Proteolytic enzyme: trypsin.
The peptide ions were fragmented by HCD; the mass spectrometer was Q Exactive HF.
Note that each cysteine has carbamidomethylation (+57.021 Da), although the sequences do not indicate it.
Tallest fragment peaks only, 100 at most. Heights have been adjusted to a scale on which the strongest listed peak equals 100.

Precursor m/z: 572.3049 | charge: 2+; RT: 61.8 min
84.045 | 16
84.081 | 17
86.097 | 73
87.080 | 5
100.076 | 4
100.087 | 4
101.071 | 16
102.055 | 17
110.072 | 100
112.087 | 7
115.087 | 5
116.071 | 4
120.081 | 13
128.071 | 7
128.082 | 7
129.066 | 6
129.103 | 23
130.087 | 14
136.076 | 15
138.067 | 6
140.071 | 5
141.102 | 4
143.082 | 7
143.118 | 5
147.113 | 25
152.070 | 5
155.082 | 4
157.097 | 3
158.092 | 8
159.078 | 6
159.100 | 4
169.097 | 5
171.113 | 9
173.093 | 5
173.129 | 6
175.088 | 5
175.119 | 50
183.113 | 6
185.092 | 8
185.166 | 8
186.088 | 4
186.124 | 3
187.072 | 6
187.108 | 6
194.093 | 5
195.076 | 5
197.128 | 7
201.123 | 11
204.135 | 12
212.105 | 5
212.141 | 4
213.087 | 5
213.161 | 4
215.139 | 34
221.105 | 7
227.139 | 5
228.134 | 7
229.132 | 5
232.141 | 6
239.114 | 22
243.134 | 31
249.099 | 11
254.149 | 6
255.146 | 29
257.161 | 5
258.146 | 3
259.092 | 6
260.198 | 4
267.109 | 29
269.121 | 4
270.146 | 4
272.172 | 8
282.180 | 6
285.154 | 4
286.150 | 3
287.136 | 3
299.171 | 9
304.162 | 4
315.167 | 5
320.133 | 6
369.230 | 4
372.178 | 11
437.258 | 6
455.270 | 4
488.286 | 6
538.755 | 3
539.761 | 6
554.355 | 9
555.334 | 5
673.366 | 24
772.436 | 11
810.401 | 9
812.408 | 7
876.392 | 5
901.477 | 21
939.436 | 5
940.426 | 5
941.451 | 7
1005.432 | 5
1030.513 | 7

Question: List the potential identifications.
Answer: IEEVGQALER (99%)

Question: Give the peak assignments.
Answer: 84.045 imm. E-H2O, 86.097 imm. L/I, 101.071 imm. Q, 102.055 imm. E, 112.087 imm. R-NH3, 158.092 y1-NH3, 175.119 y1, 215.139 a2, 243.134 b2, 286.150 y2-H2O, 287.136 y2-NH3, 304.162 y2, 372.178 b3, 488.286 y4, 673.366 y6, 772.436 y7, 901.477 y8, 1030.513 y9

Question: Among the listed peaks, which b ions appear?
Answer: b2 and b3.